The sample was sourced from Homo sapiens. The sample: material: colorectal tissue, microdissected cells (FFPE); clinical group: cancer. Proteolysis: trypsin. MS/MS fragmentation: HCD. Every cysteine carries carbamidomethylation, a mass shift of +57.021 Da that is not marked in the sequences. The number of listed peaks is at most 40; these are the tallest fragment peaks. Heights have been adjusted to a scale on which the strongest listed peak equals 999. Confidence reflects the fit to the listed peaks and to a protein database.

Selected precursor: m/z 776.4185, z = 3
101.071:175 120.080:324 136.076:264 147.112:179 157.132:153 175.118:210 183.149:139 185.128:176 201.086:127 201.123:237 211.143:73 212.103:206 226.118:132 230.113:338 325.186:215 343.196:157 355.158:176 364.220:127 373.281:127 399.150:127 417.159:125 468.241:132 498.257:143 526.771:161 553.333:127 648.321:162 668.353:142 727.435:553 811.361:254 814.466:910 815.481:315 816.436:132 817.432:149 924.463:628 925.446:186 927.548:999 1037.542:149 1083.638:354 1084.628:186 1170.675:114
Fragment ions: 927.548 y8; 814.466 y7; 727.435 y6; 1083.638 y10; 230.113 b2; 201.123 internal-IS; 325.186 b3-H2O; 212.103 b2-H2O; 147.112 y1; 355.158 internal-PQE; 101.071 a1; 343.196 b3; 183.149 internal-LP-CO; 468.241 internal-PQEL; 226.118 internal-PQ; 364.220 y6++; 373.281 y3; 553.333 b5; 1170.675 y11; 211.143 internal-LP
Best match: QTLPISGSQTGSSGVISPQELLK 0.90
Modifications: none; Molecular formula: C100H171N27O36; Calculated mass: 2326.2380 Da; Precursor error: -1.9 ppm; Intensity explained: 57%; Cleavages seen: 10 of 22; Taxon: Homo sapiens; Measured neutral mass: 2326.234 Da